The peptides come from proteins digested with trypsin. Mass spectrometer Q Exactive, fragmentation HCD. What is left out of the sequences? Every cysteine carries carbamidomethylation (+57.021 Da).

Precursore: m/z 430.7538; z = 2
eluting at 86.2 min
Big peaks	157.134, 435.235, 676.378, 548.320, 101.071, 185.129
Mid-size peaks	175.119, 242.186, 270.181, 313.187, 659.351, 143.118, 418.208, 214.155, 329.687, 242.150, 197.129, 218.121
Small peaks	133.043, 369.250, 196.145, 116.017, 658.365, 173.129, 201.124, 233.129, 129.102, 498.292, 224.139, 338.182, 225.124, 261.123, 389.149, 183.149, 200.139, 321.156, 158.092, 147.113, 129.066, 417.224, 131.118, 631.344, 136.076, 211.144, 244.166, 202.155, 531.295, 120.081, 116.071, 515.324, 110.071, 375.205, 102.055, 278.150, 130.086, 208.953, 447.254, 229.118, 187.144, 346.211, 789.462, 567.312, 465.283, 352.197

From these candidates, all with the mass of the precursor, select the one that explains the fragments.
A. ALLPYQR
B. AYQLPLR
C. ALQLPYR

C = ALQLPYR.

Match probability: 99%
Peak identities:
y1+ 175.119
y2+ 338.182
y3+ 435.235
y4+ 548.320
y5+ 676.378
y6+ 789.462
b2+ 185.129
b3+ 313.187
y1-NH3+ 158.092
y2-NH3+ 321.156
y3-H2O+ 417.224
y3-NH3+ 418.208
y4-NH3+ 531.295
y5-NH3+ 659.351
a2+ 157.134
LP-CO internal 183.149
LP internal 211.144
LQ-CO internal 214.155
PY-CO internal 233.129
LQ internal 242.150
PY internal 261.123
Imm-Q 101.071
Imm-Y 136.076